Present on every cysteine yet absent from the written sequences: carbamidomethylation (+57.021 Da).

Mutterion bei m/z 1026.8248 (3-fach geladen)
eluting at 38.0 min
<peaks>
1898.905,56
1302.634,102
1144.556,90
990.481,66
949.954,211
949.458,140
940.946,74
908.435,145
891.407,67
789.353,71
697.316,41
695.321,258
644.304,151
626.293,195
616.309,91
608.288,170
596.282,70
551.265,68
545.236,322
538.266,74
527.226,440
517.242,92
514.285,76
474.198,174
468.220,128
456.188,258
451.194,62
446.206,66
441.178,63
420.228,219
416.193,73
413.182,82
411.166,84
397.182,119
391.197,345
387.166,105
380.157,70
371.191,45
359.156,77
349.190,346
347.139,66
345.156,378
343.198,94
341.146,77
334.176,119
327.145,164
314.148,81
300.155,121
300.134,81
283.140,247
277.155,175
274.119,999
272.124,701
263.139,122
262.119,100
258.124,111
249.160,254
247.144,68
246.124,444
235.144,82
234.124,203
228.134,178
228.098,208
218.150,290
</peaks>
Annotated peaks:
  218.150 y(2)
  349.190 y(3)
  420.228 y(4)
  551.265 y(5)
  608.288 y(6)
  695.321 y(7)
  908.435 y(9)
  1144.556 y(11)
  1302.634 y(13)
  949.458 y(19)(2+)
  274.119 b(2)
  345.156 b(3)
  474.198 b(4)
  545.236 b(5)
  644.304 b(6)
  891.407 y(9)-NH3
  446.206 y(9)-NH3(2+)
  990.481 y(10)-NH3
  940.946 y(19)-NH3(2+)
  327.145 b(3)-H2O
  456.188 b(4)-H2O
  527.226 b(5)-H2O
  626.293 b(6)-H2O
  789.353 b(7)-H2O
  246.124 a(2)
  517.242 a(5)
  616.309 a(6)
  228.134 int IN
  234.124 int NF-CO
  235.144 int VY-CO
  249.160 int YI-CO
  258.124 int WA
  262.119 int NF
  263.139 int VY
  272.124 int AEA
  277.155 int YI
  283.140 int PGQ
  300.155 int EAV
  314.148 int QNA
  334.176 int AVY
  347.139 int SGMA
  371.191 int AEAV
  387.166 int WAE
  391.197 int YIN
  397.182 int PGQN
  416.193 int NFPG
  468.220 int PGQNA
  538.266 int YINF
  596.282 int PGQNAQ
  949.954 y(19)(2+) iso1
Putative IDs: {"SWAEAVYINFPGQNAQGTHVNVSGMAMAK": 0.99}
Modified residues: none; Formula: C135H204N38O41S2; Intensity explained: 89%; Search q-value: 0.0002

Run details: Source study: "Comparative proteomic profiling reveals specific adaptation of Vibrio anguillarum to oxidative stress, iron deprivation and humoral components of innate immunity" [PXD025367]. Sample: Vibrio anguillarum. Protein digestion was performed with trypsin. Data were collected with HCD fragmentation on Q Exactive.